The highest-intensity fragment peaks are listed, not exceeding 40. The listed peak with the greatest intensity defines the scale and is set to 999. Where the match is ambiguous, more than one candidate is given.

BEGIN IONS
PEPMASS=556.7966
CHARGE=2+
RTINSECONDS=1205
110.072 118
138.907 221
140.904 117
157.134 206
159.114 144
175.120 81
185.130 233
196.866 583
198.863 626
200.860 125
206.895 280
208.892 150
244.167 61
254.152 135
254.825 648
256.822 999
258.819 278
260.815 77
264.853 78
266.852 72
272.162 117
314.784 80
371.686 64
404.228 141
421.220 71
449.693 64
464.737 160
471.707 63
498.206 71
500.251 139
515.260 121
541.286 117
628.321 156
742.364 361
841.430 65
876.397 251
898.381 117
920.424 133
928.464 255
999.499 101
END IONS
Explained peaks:
y1 +R	175.120
y4 +GAT	404.228
y5 +H	541.286
y6 +S	628.321
y7 +N	742.364
y7 2+	371.686
y8 +V	841.430
y8 2+	421.220
y9 +S	928.464
y9 2+	464.737
y10 +A	999.499
y10 2+	500.251
b2 +IA	185.130
b3 +S	272.162
b3-H2O	254.152
a2	157.134
a3	244.167
immonium H	110.072
What it could be:
  IASVNSHGATR (confidence 0.99)
Modifications: none | Monoisotopic mass: 1111.5734 Da | Explained intensity: 33% | Bonds covered: 8 of 10 | Source protein: Calcium channel YVC1 (YVC1, Q5A2J7) | Order taken from the database: G8-T10

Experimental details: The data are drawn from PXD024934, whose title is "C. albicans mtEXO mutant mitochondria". Sample from Candida albicans. Recorded for this sample: material: isolated mitochondria; extract: FASP trypsin digest. Digestion was done with trypsin. Run on LTQ Orbitrap Elite, fragmented with HCD.